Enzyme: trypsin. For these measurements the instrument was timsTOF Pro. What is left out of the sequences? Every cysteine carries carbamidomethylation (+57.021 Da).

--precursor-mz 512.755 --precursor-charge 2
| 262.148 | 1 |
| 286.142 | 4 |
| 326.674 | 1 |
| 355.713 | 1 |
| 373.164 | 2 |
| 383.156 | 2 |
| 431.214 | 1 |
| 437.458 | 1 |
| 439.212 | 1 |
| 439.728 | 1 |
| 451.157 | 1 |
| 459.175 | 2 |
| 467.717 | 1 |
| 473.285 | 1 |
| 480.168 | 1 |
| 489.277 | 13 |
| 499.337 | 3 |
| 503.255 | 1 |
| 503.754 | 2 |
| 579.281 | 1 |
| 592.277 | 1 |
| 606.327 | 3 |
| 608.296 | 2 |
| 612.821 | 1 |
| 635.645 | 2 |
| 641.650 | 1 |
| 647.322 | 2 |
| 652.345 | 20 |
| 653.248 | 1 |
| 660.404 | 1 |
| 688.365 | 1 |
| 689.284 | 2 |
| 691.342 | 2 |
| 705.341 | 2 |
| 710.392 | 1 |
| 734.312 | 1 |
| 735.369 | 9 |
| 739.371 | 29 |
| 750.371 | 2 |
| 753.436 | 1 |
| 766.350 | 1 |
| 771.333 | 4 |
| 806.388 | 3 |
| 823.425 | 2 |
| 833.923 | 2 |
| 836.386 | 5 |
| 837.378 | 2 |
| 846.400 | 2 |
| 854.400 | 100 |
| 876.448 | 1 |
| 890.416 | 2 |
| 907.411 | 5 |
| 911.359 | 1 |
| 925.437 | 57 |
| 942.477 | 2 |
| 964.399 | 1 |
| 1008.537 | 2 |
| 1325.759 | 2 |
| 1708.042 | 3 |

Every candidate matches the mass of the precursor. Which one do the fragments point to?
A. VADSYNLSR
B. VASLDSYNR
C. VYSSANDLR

Option: A; peptide: VADSYNLSR.

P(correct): 99%
Peak labels: y7 854.400, y8 925.437, y6 739.371, y5 652.345, y4 489.277, y7-H2O 836.386, b3 286.142, parent-H2O^2+ 503.754, y7-NH3 837.378, y2 262.148, y5^2+ 326.674